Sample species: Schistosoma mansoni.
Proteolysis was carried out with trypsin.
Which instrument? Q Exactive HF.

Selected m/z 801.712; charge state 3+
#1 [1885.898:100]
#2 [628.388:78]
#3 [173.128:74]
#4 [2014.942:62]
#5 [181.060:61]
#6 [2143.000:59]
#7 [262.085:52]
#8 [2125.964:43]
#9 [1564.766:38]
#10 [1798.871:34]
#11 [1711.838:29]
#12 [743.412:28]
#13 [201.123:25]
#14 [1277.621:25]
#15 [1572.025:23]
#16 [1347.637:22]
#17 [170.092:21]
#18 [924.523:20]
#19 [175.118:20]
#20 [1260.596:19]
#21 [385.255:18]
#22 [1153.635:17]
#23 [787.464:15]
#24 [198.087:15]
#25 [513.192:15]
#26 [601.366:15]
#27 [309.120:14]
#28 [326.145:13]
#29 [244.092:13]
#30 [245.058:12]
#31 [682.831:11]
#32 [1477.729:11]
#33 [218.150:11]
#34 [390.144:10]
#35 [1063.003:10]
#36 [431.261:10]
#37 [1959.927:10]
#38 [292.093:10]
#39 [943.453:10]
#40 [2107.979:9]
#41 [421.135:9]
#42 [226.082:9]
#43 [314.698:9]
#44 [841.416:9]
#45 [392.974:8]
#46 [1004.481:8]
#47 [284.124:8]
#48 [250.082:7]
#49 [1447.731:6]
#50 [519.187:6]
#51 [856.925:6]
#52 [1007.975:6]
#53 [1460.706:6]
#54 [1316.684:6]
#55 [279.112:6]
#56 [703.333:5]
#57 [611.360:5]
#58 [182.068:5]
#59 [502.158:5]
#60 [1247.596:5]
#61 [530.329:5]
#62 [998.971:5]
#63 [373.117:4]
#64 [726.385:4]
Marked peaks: 173.128 a2 | 201.123 b2 | 218.150 y2 | 431.261 y4 | 530.329 y5 | 601.366 y6 | 787.464 y8 | 924.523 y9 | 1153.635 y11 | 1316.684 y12 | 1447.731 y13 | 1959.927 y18
ID: SIENPADNDMYTQHSVAVNVAK (0.99)
Chemical formula: C101H159N29O37S
Calculated monoisotopic mass: 2402.1172 Da
Bond coverage: 11 of 21
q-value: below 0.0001
From protein: WD-repeat protein, putative (A0A3Q0KHR2)
Observed mass: 2402.114 Da
Residues whose order the peaks leave open: S1-I2, E3-N4, P5-D9, T12-Q13, S15-V16, N19-V20, A21-K22
Likely also present: NM[+15.9949]QESSFSLSGAQYDDSRPIR (3+), giving 175.118 y1 | 262.085 b2 | 385.255 y3 | 390.144 b3 | 519.187 b4 | 628.388 y5 | 743.412 y6 | 1277.621 y11 | 1477.729 y13 | 1564.766 y14 | 1711.838 y15 | 1798.871 y16 | 1885.898 y17 | 2014.942 y18 | 2143.000 y19